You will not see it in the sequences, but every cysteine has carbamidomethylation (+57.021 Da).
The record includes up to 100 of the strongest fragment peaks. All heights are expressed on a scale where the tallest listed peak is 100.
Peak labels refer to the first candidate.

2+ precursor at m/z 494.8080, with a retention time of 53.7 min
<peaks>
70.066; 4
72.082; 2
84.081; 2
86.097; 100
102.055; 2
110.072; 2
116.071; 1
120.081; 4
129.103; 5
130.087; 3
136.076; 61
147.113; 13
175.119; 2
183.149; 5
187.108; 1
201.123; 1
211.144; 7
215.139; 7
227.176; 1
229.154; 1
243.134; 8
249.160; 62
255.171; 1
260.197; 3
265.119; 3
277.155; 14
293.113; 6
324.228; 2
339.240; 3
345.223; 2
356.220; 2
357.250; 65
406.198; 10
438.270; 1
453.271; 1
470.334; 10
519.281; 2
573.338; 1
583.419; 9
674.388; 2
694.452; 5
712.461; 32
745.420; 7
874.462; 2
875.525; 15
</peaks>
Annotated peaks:
  147.113 y1 +K
  260.197 y2 +L
  357.250 y3 +P
  470.334 y4 +L
  583.419 y5 +L
  712.461 y6 +E
  875.525 y7 +Y
  438.270 y7^2+
  277.155 b2 +LY
  406.198 b3 +E
  519.281 b4 +L
  129.103 y1-H2O
  130.087 y1-NH3
  339.240 y3-H2O
  694.452 y6-H2O
  249.160 a2
  183.149 int(LP-CO)
  211.144 int(LP)
  215.139 int(EL-CO)
  227.176 int(LL)
  243.134 int(EL)
  265.119 int(YE-CO)
  293.113 int(YE)
  324.228 int(LLP)
  356.220 int(ELL)
  453.271 int(ELLP)
  70.066 P immonium
  84.081 K-NH3 immonium
  86.097 L/I immonium
  102.055 E immonium
  136.076 Y immonium
Candidate: LYELLPLK
Confidence in the match: firm, 99%
PTMs: none
Elemental formula: C49H81N9O12
Explained intensity: 94%
Cleavages seen: 7 of 7
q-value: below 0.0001
Residues whose order the peaks leave open: none

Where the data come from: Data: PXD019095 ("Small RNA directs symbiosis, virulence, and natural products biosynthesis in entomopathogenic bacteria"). The sample was sourced from Photorhabdus laumondii. The study examines how the Hfq-dependent small RNA ArcZ controls specialized metabolite production in entomopathogenic bacteria by base-pairing with the mRNA of the repressor HexA. Label-free proteomics of bacterial cell pellets was used alongside transcriptomics to describe the regulon. Digestion of the proteins employed trypsin. Spectra from Q Exactive.